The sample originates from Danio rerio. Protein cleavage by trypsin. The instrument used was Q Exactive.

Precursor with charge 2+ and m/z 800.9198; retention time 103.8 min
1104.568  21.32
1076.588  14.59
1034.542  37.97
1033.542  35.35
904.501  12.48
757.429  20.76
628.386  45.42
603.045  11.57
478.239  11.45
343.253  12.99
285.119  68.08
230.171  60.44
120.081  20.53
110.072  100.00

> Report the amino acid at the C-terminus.
E (glutamate).

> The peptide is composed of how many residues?
A total of 12 residues.

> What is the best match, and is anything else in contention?
  (+229.16)-IGIDEFEALVHE (confidence 0.99)

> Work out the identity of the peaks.
285.119,y2+
343.253,b1+
628.386,b4+
757.429,b5+
904.501,b6+
1033.542,b7+
1104.568,b8+
1076.588,a8+
110.072,imm H
120.081,imm F
230.171,tag ion
1034.542,b7+ M+1

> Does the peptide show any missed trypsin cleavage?
There are none.

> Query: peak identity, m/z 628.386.
The ion at m/z 628.386 is b4+, corresponding to the first 4 residues (IGID), charge 1+.

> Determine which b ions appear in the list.
b1, b4, b5, b6, b7 and b8.

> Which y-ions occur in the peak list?
y2.